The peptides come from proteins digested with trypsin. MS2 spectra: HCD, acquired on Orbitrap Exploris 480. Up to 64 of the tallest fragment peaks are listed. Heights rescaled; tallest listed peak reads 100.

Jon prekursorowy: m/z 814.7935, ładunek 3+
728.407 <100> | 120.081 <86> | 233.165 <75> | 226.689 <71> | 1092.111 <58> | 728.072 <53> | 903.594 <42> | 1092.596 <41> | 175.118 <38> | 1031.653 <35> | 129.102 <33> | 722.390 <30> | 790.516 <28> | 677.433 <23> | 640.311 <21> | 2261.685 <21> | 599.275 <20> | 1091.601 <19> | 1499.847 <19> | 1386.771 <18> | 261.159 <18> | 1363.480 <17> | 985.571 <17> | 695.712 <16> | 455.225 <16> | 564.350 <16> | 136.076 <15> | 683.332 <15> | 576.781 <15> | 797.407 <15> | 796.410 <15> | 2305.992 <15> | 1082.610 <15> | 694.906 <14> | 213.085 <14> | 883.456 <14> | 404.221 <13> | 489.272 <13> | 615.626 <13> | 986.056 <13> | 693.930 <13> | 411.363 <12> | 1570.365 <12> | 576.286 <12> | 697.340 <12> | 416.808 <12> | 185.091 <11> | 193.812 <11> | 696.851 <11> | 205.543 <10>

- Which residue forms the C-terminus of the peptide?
  That is arginine (R).

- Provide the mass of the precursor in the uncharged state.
  2441.359 Da = 3 × (m/z − 1.00728).

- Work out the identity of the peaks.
  175.118 is y1 | 564.350 is y4 | 677.433 is y5 | 790.516 is y6 | 903.594 is y7 | 1031.653 is y8 | 1386.771 is y11 | 1499.847 is y12 | 985.571 is y17++ | 1091.601 is y19++ | 728.072 is y19+++ | 261.159 is b2 | 883.456 is b16++ | 1082.610 is y19-H2O++ | 455.225 is b4-H2O | 697.340 is b13-H2O++ | 233.165 is a2 | 185.091 is int. PD-CO | 213.085 is int. PD | 120.081 is imm F | 136.076 is imm Y | 728.407 is y19+++ M+1

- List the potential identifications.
  1. FLPDGGKEVLSMHQILLYLLR | high, 99%